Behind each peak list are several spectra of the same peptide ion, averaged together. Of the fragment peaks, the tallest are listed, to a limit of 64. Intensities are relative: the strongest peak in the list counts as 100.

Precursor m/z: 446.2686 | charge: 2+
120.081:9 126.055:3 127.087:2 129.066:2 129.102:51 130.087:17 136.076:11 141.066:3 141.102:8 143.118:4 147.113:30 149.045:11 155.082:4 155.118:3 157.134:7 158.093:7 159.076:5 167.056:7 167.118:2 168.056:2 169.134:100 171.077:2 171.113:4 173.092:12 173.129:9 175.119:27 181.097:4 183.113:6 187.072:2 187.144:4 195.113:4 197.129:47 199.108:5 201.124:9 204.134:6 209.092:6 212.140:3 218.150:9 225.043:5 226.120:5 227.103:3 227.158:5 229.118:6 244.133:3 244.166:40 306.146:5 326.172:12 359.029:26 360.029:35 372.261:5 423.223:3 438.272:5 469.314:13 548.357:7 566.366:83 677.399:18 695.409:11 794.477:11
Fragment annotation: 147.113 is y1, 244.166 is y2, 372.261 is y3, 469.314 is y4, 566.366 is y5, 695.409 is y6, 794.477 is y7, 197.129 is b2, 326.172 is b3, 423.223 is b4, 129.102 is y1-H2O, 130.087 is y1-NH3, 677.399 is y6-H2O, 169.134 is a2, 167.118 is internal PP-CO, 195.113 is internal PP, 199.108 is internal EP-CO, 201.124 is internal VE-CO, 209.092 is internal EP-H2O, 227.103 is internal EP, 229.118 is internal VE
Matches:
1) PVEPPKPK	0.99
Modifications: none | Monoisotopic mass: 890.5226 Da | Species: Escherichia coli

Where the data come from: The sample originates from Escherichia coli. For these spectra the fragmentation method was HCD.